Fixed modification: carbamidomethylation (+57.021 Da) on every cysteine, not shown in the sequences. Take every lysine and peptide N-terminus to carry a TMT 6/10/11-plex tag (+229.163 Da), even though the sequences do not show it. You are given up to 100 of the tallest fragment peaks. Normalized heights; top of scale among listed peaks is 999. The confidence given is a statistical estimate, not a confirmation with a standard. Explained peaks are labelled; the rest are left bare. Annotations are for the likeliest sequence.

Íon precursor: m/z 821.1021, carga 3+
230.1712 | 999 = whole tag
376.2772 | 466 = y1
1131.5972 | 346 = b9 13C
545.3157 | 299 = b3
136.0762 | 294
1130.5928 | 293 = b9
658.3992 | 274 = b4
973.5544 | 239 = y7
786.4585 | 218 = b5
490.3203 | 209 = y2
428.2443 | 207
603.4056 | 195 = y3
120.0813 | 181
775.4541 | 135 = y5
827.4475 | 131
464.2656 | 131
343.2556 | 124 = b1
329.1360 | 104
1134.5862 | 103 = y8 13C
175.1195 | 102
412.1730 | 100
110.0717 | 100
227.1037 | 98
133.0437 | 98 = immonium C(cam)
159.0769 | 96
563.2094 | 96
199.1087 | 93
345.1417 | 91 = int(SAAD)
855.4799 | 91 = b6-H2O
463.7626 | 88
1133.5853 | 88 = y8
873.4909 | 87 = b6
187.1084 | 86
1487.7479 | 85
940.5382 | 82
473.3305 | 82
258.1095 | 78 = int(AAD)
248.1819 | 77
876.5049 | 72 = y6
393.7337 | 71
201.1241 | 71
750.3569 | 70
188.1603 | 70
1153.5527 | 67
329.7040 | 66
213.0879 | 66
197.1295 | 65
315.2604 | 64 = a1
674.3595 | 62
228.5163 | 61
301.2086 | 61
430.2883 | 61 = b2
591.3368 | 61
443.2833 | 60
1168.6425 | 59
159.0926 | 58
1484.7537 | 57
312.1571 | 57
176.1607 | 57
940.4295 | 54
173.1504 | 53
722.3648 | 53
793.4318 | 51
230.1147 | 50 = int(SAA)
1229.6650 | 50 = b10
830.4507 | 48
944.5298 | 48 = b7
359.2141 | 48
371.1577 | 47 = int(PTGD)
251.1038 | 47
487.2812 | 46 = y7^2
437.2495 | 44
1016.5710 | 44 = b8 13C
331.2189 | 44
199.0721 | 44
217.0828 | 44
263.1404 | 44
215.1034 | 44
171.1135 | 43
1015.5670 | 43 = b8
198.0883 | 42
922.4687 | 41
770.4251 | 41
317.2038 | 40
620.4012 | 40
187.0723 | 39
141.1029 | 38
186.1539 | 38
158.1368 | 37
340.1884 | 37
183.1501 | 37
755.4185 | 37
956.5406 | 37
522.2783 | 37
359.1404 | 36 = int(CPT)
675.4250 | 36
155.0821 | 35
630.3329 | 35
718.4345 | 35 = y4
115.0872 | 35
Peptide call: LSDLQSAADVVCPTGDLNK (prob. 99%)
Mass error: -3.7 ppm
Explained intensity: 52%
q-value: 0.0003
Protein match: Homoaconitase, mitochondrial (LYS4, P49367)
Protein's organism: Saccharomyces cerevisiae
Neutral mass: 2460.284 Da

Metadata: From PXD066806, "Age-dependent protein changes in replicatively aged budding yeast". This sample is of Saccharomyces cerevisiae origin. Recorded for this sample: strain: BY4743 (diploid); material: isolated nuclei. Proteins were digested with trypsin. Acquired on Q Exactive.